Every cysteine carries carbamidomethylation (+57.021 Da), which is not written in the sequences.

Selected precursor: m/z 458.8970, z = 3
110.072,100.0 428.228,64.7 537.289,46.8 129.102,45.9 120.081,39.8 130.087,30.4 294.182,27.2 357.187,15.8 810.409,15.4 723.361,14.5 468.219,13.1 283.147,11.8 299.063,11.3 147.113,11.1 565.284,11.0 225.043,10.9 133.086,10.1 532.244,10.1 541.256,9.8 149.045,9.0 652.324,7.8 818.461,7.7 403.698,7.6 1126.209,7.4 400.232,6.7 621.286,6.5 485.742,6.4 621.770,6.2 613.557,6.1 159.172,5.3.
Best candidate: RAEAHSATEQFK
Estimated probability: 75%
What each peak is: 110.072 = imm. H; 428.228 = b(4); 537.289 = a(5); 129.102 = y(1)-18; 120.081 = imm. F; 130.087 = y(1)-17; 294.182 = y(2); 357.187 = b(3); 810.409 = y(7); 723.361 = b(7); 468.219 = b(9)-18(2+); 283.147 = b(5)(2+); 147.113 = y(1); 565.284 = b(5); 532.244 = b(10)-18(2+); 541.256 = b(10)(2+); 652.324 = b(6); 403.698 = b(8)-18(2+); 400.232 = a(4)

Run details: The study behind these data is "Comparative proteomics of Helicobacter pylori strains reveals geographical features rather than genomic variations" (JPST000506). Sample conditions: organism: Helicobacter pylori. Enzyme: trypsin.